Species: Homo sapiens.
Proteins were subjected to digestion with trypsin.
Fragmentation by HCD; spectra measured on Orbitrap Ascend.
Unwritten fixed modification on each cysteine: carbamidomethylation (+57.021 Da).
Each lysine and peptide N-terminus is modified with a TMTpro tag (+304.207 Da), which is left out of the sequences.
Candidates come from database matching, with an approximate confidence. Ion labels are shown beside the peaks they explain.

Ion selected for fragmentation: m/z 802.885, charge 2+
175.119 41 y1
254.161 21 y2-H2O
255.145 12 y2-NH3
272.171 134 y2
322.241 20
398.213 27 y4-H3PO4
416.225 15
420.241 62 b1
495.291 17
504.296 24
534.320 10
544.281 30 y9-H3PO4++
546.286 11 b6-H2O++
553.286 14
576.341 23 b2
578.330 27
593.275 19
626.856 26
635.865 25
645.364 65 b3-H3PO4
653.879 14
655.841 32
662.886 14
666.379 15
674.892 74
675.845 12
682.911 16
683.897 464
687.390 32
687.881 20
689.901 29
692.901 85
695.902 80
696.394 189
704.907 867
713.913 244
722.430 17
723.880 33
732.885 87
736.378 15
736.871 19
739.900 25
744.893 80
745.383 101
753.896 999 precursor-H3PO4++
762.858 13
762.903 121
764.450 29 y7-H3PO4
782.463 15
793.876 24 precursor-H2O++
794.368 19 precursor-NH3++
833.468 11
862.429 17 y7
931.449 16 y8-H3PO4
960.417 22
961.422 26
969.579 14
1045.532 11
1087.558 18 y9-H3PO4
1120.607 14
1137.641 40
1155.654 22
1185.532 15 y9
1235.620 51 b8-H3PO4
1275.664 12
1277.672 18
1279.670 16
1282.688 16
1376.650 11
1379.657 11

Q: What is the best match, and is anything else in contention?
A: DRS(ph)PIRGS(ph)PR
Reliability: 99%

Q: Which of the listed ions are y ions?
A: y1, y2, y7 and y9.

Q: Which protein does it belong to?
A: Nuclear receptor coactivator 5 (NCOA5, Q9HCD5), residues 27 to 36.

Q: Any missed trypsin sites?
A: Total missed: 2 (after R2 and R6).

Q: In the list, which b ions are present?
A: b1 and b2.